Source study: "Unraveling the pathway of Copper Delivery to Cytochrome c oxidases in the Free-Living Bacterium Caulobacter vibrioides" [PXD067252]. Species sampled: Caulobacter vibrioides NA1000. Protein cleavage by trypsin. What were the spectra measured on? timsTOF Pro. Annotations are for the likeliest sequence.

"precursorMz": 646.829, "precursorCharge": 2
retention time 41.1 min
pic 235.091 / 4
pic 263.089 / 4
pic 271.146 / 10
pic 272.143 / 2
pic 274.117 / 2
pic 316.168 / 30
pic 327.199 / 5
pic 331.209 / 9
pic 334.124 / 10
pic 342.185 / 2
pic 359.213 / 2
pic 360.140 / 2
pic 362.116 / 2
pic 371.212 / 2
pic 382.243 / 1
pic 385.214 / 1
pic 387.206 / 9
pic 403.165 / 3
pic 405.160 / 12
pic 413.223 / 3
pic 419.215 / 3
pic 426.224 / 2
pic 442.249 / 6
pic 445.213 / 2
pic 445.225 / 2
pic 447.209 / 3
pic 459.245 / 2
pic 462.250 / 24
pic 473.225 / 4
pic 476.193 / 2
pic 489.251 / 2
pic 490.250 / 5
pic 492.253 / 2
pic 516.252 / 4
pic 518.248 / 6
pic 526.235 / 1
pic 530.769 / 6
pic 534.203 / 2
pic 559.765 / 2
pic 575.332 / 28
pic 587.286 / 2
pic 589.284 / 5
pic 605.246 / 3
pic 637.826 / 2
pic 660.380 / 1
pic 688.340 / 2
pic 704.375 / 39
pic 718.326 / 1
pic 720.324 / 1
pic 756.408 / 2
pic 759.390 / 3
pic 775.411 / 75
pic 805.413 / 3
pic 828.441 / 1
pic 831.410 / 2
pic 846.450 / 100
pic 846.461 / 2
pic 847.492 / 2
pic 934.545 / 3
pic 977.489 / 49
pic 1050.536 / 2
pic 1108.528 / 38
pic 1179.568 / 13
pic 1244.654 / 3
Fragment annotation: y3 = 331.209 | y4 = 462.250 | y5 = 575.332 | y6 = 704.375 | y7 = 775.411 | y8 = 846.450 | y9 = 977.489 | y9^2 = 489.251 | y10 = 1108.528 | y11 = 1179.568 | b3 = 316.168 | b4 = 447.209 | b5 = 518.248 | b6 = 589.284 | b7 = 718.326 | b8 = 831.410 | y4-NH3 = 445.225 | y8-H2O = 828.441 | a4 = 419.215 | a5 = 490.250 | precursor-H2O^2 = 637.826 | int MM = 263.089 | int AMM = 334.124 | int MAAE = 403.165 | int AMMA = 405.160 | int AEIM = 445.213
ID: LAMMAAEIMGVR
Match confidence: 0.99
Elemental formula: C54H97N15O15S3
Calculated mass: 1291.6451 Da
Matched intensity: 81%
Bond coverage: 9 of 11
Precursor neutral mass: 1291.643 Da
Order not fixed by the main ion series: G10-R12